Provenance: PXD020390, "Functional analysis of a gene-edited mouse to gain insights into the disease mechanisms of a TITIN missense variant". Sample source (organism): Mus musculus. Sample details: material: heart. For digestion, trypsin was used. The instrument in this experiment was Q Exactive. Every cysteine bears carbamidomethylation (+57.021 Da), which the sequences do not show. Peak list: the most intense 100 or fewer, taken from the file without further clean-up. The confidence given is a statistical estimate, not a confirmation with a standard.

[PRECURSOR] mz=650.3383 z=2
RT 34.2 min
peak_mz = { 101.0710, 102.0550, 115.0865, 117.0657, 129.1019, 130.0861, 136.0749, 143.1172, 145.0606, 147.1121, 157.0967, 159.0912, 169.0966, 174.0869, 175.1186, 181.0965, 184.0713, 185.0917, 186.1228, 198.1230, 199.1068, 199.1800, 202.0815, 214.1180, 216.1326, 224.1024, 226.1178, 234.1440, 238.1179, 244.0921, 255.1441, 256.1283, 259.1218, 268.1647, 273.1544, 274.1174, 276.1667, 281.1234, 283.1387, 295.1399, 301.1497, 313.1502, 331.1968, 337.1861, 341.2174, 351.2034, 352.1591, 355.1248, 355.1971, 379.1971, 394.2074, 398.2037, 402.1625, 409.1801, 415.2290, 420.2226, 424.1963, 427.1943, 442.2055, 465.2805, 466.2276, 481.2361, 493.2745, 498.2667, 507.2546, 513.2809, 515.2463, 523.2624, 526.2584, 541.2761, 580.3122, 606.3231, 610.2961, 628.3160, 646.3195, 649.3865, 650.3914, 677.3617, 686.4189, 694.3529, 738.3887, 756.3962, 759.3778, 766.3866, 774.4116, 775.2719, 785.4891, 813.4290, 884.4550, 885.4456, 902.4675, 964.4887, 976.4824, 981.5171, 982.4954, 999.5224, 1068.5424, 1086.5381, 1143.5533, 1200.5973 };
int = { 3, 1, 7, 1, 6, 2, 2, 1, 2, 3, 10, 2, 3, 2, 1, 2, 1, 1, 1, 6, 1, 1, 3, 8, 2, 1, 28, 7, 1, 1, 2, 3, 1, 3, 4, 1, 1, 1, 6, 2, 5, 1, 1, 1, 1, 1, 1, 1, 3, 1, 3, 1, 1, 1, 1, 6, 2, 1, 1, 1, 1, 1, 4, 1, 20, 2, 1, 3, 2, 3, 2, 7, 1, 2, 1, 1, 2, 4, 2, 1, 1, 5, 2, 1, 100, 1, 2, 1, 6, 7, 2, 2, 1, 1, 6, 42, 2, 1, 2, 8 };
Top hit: VGGSPQPAVSWSK 99%
Modifications: none | Molecular formula: C58H90N16O18 | Calculated mass: 1298.6619 Da | Matched intensity: 82% | Bonds covered: 12 of 12 | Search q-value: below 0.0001
Fragment annotation: 101.0710 immonium Q, 117.0657 internal GS-CO, 129.1019 a2, 130.0861 y1-NH3, 145.0606 internal GS, 147.1121 y1, 157.0967 b2, 159.0912 immonium W, 169.0966 internal PA, 184.0713 internal GGS-H2O, 185.0917 internal SP, 186.1228 a3, 198.1230 internal PQ-CO, 202.0815 internal GGS, 214.1180 b3, 216.1326 y2-H2O, 226.1178 internal PQ, 234.1440 y2, 268.1647 internal PAV, 273.1544 a4, 274.1174 internal SW, 283.1387 b4-H2O, 295.1399 internal SPQ-H2O, 301.1497 b4, 313.1502 internal SPQ, 355.1971 internal PAVS, 379.1971 y7-NH3^2+, 394.2074 internal PQPA, 398.2037 b5, 420.2226 y3, 493.2745 internal PQPAV, 498.2667 a6, 507.2546 y4, 526.2584 b6, 541.2761 internal PAVSW, 606.3231 y5, 677.3617 y6, 694.3529 b8, 756.3962 y7-H2O, 774.4116 y7, 884.4550 y8-H2O, 885.4456 y8-NH3, 902.4675 y8, 981.5171 y9-H2O, 982.4954 y9-NH3, 999.5224 y9, 1068.5424 y10-H2O, 1200.5973 y12